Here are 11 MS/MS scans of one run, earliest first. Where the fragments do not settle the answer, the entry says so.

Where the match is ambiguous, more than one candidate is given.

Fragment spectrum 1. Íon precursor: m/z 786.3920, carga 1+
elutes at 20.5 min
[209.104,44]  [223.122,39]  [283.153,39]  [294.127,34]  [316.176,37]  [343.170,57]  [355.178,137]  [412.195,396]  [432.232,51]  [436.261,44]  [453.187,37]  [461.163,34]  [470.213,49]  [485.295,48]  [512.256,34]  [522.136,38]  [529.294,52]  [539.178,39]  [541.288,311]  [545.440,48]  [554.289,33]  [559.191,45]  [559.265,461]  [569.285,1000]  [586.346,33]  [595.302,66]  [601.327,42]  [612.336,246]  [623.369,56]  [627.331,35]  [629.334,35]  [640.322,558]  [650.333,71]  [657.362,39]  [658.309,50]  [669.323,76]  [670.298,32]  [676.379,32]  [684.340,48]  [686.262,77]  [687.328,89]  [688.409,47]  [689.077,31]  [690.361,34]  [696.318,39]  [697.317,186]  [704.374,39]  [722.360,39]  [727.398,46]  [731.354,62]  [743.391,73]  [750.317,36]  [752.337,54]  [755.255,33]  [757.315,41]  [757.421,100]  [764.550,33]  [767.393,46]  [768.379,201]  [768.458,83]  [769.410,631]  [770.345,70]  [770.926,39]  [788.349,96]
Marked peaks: 355.178 [y4] | 412.195 [y5 +G] | 559.265 [y6 +F] | 687.328 [y7 +Q] | 432.232 [b4] | 569.285 [b5 +H] | 640.322 [b6 +A] | 670.298 [y7-NH3] | 541.288 [a5] | 612.336 [a6] | 768.379 [precursor-H2O] | 209.104 [int HA] | 470.213 [int QFGH]
Best hit: VQFGHAGA - firm, 98%
Intensity explained: 53%; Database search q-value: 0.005; From protein: ATP-citrate synthase (ACLY, P53396)

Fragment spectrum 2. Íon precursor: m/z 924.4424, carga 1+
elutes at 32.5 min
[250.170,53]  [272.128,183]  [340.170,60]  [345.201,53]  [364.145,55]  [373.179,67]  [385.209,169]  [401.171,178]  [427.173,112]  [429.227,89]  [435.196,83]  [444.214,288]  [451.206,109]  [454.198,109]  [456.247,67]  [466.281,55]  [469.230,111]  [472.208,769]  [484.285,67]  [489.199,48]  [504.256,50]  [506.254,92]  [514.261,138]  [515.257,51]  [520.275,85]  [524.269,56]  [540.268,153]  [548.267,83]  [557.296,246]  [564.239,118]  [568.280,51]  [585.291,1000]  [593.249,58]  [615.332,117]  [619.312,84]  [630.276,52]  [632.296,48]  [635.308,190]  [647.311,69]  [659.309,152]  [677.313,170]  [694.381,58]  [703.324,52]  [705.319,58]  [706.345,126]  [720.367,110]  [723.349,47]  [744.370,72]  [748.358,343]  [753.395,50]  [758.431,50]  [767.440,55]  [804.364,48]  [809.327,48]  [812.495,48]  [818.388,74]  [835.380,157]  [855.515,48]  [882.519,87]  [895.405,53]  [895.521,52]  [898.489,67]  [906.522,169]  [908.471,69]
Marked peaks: 524.269 [y5] | 272.128 [b3 +AEA] | 401.171 [b4 +E] | 472.208 [b5 +A] | 585.291 [b6 +L] | 748.358 [b7 +Y] | 835.380 [b8 +S] | 506.254 [y5-H2O] | 635.308 [y6-H2O] | 706.345 [y7-H2O] | 454.198 [b5-H2O] | 373.179 [a4] | 444.214 [a5] | 557.296 [a6] | 720.367 [a7] | 385.209 [int AEAL]
Best hit: AEAEALYSA - good, 95%
Intensity explained: 53%; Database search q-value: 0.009; From protein: Tetratricopeptide repeat protein 32 (TTC32, Q5I0X7)

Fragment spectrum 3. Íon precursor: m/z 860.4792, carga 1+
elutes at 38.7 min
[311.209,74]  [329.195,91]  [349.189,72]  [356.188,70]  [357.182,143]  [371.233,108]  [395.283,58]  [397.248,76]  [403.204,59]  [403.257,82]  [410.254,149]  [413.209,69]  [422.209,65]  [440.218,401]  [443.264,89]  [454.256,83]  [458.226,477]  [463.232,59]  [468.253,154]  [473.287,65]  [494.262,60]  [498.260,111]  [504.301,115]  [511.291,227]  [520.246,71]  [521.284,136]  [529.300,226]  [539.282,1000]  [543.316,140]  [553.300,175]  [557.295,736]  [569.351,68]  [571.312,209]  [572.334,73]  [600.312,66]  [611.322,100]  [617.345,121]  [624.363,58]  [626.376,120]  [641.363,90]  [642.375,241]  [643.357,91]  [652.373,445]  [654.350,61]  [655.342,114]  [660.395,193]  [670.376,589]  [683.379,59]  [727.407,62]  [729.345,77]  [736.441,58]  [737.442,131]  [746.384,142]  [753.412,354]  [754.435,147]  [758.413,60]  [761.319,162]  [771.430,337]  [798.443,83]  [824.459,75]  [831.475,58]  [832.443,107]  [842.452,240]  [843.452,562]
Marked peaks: 403.257 [y4] | 504.301 [y5 +T] | 660.395 [y7 +VG] | 357.182 [b4] | 458.226 [b5 +T] | 557.295 [b6 +V] | 670.376 [b7 +L] | 771.430 [b8 +T] | 543.316 [y6-H2O] | 642.375 [y7-H2O] | 440.218 [b5-H2O] | 539.282 [b6-H2O] | 652.373 [b7-H2O] | 753.412 [b8-H2O] | 529.300 [a6] | 843.452 [precursor-NH3] | 371.233 [int GTVL]
Best hit: AEVGTVLTA - good, 90% or LADGTIVTA - speculative, 5%
Intensity explained: 57%; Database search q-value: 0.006; From protein: Ubiquitin carboxyl-terminal hydrolase 40 (USP40, Q9NVE5)

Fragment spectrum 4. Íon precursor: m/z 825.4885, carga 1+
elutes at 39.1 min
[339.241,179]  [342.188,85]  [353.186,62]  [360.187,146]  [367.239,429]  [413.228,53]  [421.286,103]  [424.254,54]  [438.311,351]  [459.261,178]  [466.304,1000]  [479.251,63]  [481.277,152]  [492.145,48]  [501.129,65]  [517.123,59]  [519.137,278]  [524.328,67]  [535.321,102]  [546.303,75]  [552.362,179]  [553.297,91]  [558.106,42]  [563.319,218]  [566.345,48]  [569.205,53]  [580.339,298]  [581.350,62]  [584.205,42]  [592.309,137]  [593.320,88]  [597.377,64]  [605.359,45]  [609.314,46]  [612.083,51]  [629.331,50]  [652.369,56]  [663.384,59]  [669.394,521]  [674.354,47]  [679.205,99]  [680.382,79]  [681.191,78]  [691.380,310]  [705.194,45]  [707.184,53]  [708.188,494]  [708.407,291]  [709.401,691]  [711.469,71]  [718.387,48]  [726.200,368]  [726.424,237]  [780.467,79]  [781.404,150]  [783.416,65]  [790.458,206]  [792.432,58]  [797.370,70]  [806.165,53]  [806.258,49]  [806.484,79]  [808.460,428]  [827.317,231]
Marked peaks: 360.187 [y3 +NQV] | 459.261 [y4 +V] | 669.394 [y6 +PL] | 726.424 [y7 +G] | 367.239 [b4] | 466.304 [b5 +V] | 580.339 [b6 +N] | 708.407 [b7 +Q] | 652.369 [y6-NH3] | 709.401 [y7-NH3] | 563.319 [b6-NH3] | 691.380 [b7-NH3] | 339.241 [a4] | 438.311 [a5] | 808.460 [precursor-NH3] | 424.254 [int PLVN] | 581.350 [b6 isotope]
Best hit: VGPLVNQV - good, 95%
Intensity explained: 54%; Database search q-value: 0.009; From protein: Complement factor B (CFB, P00751)

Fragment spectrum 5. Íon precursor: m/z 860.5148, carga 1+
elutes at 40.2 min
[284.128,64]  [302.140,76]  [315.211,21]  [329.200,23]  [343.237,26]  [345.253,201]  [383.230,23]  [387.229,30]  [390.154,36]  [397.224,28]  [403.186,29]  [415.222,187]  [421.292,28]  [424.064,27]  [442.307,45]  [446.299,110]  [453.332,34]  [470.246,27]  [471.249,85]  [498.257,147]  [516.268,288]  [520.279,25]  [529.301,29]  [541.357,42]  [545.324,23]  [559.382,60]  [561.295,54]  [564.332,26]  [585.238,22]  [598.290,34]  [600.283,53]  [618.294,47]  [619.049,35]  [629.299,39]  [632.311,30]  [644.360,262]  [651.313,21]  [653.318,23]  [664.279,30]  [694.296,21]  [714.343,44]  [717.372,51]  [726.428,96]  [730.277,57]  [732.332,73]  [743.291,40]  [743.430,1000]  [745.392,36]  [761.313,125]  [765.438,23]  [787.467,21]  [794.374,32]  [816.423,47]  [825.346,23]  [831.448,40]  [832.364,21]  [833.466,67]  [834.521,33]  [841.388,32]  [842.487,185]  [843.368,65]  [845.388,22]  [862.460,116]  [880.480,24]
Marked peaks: 345.253 [y3 +KVV] | 446.299 [y4 +T] | 559.382 [y5 +L] | 302.140 [b3 +DSV] | 415.222 [b4 +L] | 516.268 [b5 +T] | 644.360 [b6 +K] | 743.430 [b7 +V] | 498.257 [b5-H2O] | 387.229 [a4] | 842.487 [precursor-H2O] | 343.237 [int LTK] | 442.307 [int VLTK]
Best hit: DSVLTKVV - good, 90%
Intensity explained: 56%; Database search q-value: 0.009; From protein: E3 ubiquitin-protein ligase RNF213 (RNF213, Q63HN8)

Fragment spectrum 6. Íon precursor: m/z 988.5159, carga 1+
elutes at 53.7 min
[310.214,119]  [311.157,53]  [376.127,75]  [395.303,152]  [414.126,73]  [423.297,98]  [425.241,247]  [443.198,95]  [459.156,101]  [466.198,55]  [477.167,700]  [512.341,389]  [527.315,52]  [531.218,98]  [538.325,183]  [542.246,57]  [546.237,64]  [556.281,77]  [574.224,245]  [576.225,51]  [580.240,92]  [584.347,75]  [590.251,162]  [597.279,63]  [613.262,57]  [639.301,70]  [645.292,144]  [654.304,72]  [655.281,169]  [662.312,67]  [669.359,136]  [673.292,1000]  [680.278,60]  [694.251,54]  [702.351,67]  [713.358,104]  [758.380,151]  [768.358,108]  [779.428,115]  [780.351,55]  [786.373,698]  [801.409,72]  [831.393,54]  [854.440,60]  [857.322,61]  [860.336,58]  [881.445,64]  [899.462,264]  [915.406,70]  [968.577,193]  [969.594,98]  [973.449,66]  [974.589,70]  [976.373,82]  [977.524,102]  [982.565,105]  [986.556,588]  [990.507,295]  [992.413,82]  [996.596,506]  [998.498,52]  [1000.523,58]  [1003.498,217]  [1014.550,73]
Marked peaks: 512.341 [y5] | 477.167 [b4] | 574.224 [b5 +P] | 673.292 [b6 +V] | 786.373 [b7 +I] | 899.462 [b8 +I] | 459.156 [b4-H2O] | 655.281 [b6-H2O] | 768.358 [b7-H2O] | 881.445 [b8-H2O] | 645.292 [a6] | 758.380 [a7] | 310.214 [int PVI] | 423.297 [int PVII] | 425.241 [int DPVI] | 443.198 [int MDPV]
Best hit: TEMDPVIIA - good, 95%
Intensity explained: 47%; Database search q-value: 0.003; From protein: Signal recognition particle subunit SRP54 (SRP54, P61011)

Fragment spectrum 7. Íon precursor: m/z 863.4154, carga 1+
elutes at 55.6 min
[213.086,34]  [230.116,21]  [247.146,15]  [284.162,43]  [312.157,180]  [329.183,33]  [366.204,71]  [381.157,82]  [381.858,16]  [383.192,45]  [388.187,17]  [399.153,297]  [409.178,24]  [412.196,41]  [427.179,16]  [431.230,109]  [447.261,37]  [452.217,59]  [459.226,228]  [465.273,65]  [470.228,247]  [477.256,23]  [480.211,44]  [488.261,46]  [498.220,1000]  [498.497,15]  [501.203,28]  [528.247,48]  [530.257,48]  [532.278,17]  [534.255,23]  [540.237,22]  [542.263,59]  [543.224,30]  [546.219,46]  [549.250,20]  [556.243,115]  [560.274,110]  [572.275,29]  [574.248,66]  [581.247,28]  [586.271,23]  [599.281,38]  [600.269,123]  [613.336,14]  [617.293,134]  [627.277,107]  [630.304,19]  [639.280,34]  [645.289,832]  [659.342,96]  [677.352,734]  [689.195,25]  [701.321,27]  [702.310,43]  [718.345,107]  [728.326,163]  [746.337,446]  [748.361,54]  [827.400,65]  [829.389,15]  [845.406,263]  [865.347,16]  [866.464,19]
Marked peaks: 366.204 [y3 +FTV] | 465.273 [y4 +V] | 677.352 [y6 +PD] | 399.153 [b4] | 498.220 [b5 +V] | 645.289 [b6 +F] | 746.337 [b7 +T] | 447.261 [y4-H2O] | 659.342 [y6-H2O] | 480.211 [b5-H2O] | 627.277 [b6-H2O] | 728.326 [b7-H2O] | 470.228 [a5] | 617.293 [a6] | 718.345 [a7] | 845.406 [precursor-H2O] | 213.086 [int PD] | 247.146 [int VF] | 312.157 [int PDV] | 383.192 [int APDV] | 459.226 [int PDVF] | 560.274 [int PDVFT]
Best hit: DAPDVFTV - good, 95%
Intensity explained: 76%; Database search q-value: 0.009; From protein: Protein mono-ADP-ribosyltransferase PARP4 (PARP4, Q9UKK3)

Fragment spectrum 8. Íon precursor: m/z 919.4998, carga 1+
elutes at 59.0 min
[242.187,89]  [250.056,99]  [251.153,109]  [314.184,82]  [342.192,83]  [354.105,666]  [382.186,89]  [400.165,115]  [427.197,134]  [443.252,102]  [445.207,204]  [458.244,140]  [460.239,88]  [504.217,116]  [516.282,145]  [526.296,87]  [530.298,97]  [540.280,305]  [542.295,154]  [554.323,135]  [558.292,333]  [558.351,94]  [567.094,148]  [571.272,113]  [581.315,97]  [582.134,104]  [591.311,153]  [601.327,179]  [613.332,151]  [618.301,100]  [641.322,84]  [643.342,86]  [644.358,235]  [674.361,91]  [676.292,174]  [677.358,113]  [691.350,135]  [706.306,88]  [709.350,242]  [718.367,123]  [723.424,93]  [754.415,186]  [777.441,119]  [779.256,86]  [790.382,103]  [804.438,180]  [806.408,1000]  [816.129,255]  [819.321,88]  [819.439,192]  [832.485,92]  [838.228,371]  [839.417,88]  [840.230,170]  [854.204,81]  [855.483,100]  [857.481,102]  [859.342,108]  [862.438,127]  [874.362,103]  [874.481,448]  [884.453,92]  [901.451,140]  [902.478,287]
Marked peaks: 709.350 [y6] | 806.408 [y7 +P] | 558.292 [b5] | 754.415 [b7 +PV] | 691.350 [y6-H2O] | 540.280 [b5-H2O] | 530.298 [a5] | 901.451 [precursor-H2O] | 902.478 [precursor-NH3] | 445.207 [int PPYS] | 641.322 [int PPYSPV]
Best hit: LPPYSPVF - good, 95%
Intensity explained: 29%; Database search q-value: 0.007; From protein: Mitochondrial carrier homolog 1 (MTCH1, Q9NZJ7)

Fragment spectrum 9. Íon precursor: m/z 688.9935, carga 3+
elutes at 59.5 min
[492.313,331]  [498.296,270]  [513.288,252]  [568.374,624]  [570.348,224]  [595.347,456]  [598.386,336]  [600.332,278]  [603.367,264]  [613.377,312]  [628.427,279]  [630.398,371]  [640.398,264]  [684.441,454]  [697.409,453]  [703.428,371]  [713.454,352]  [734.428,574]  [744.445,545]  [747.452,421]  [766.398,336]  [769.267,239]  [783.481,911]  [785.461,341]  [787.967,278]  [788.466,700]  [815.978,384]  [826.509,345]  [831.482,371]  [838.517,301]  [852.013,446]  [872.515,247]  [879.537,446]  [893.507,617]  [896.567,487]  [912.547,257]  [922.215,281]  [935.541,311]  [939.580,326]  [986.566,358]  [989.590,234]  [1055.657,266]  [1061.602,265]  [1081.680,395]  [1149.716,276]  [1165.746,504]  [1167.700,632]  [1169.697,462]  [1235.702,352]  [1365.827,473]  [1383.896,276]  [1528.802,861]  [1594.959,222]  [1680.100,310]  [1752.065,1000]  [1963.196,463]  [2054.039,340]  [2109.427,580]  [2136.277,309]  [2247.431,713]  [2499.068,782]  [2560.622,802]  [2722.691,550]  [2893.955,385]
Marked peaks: no assignments
Best hit: no confident match

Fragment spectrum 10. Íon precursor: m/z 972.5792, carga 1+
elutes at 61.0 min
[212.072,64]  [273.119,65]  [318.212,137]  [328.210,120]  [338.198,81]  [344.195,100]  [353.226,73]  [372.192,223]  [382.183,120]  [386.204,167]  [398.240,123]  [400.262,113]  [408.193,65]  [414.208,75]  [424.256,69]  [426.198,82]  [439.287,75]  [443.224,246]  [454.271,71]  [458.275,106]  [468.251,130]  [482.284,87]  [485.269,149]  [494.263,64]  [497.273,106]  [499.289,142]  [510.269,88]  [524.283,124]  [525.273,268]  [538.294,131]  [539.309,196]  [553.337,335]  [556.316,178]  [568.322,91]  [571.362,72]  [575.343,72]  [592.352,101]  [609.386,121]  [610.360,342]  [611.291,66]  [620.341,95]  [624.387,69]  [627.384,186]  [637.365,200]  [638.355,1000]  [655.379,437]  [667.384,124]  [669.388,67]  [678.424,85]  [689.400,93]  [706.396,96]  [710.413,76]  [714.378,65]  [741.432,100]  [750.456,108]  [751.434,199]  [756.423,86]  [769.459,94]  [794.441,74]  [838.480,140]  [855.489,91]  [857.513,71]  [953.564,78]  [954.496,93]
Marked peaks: 318.212 [y3 +LSV] | 575.343 [y6 +TGV] | 689.400 [y7 +N] | 398.240 [b4] | 499.289 [b5 +T] | 556.316 [b6 +G] | 655.379 [b7 +V] | 855.489 [b9 +LS] | 538.294 [b6-H2O] | 637.365 [b7-H2O] | 638.355 [b7-NH3] | 750.456 [b8-H2O] | 751.434 [b8-NH3] | 838.480 [b9-NH3] | 627.384 [a7] | 273.119 [int NTG] | 372.192 [int NTGV] | 386.204 [int INTG]
Best hit: GLINTGVLSV - good, 95%
Intensity explained: 42%; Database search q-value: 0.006; From protein: Lysine-specific histone demethylase 2 (KDM1B, Q8NB78)

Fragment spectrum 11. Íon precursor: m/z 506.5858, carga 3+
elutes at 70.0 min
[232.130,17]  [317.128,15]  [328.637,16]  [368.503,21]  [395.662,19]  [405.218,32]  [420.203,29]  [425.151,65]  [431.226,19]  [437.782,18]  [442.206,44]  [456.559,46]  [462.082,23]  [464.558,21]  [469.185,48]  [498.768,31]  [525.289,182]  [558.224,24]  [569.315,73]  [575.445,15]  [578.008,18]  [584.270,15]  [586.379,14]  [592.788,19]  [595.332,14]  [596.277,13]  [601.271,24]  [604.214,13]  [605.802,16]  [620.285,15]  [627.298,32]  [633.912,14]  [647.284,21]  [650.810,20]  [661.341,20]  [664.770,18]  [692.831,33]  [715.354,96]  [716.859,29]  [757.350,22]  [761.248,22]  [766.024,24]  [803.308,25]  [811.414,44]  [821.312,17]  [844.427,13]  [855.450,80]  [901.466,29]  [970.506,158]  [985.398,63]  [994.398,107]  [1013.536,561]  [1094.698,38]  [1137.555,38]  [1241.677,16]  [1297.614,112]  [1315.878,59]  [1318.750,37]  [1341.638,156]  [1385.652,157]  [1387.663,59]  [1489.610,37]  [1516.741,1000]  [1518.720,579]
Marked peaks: no assignments
Best hit: no reliable match

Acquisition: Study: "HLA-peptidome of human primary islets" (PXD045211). The sample derives from Homo sapiens. Experimental condition: material: pancreatic islets; clinical group: non-diabetic donor; treatment: none (untreated); extract: HLA class I-bound peptides (W6/32 immunoprecipitation). The peptides went into the measurement without being digested by a protease. Source instrument: timsTOF SCP.